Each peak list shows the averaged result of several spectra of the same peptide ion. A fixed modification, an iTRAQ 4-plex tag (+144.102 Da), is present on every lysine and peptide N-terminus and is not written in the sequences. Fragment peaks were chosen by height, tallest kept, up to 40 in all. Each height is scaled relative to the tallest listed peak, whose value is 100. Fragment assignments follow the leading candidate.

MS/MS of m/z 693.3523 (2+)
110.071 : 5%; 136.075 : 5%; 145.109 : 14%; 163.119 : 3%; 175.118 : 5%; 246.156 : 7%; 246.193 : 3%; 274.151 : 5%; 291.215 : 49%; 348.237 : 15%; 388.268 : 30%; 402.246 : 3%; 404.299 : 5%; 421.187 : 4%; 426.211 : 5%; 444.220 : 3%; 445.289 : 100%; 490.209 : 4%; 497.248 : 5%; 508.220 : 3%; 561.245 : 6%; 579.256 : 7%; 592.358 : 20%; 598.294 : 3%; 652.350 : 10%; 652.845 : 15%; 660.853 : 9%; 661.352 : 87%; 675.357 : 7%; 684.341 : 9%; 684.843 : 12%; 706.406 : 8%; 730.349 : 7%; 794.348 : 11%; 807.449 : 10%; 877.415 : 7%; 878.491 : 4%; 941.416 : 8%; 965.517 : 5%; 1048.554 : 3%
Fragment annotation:
cleaved tag: 145.109
a1: 246.156
b1: 274.151
y1: 291.215
y2: 348.237
b2: 421.187
b3-CH4SO: 444.220
y3: 445.289
b3-H2O: 490.209
b3: 508.220
b4-H2O: 561.245
b4: 579.256
y4: 592.358
precursor-CH4SO 2+: 661.352
precursor-H2O 2+: 684.341
precursor-NH3 2+: 684.843
y5: 706.406
b6-CH4SO: 730.349
b6: 794.348
y6: 807.449
b7-CH4SO: 877.415
y7: 878.491
b7: 941.416
y8: 965.517
y9-CH4SO: 1048.554
Sequence: EM[+15.9949]SATNFPGK 99%
Formula: C54[13C]6H96N14[15N]2O19S
Calculated mass: 1384.6900 Da
Backbone bonds with an ion: 9 of 9
Residues the ladder does not order: none

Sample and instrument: Sample species: Plasmodium falciparum. Tandem mass spectra were obtained by HCD.